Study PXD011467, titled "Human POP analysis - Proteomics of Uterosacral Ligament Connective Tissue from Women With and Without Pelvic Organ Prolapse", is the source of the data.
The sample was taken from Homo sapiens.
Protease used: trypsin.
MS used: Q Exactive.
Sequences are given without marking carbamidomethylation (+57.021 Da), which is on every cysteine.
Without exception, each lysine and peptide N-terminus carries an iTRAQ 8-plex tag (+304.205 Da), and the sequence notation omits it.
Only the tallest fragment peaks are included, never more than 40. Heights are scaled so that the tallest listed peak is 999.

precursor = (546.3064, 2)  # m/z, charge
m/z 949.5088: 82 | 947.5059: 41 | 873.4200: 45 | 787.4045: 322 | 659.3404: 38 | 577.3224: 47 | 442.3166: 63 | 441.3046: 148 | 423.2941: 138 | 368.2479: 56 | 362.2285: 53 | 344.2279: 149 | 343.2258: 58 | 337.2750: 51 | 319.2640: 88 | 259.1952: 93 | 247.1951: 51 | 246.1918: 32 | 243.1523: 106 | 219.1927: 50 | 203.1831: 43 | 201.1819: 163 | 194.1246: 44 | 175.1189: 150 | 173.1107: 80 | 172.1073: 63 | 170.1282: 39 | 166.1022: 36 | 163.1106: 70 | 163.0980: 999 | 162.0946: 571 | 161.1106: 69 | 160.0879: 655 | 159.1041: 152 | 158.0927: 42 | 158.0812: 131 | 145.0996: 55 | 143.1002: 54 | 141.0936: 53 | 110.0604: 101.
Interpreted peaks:
* 158.09 = y1-NH3
* 175.12 = y1
* 362.23 = b1
* 577.32 = b4
* 659.34 = y7
Leading candidate: GASGP(ox)AGVR
Match confidence: speculative
Measured neutral mass: 1090.598 Da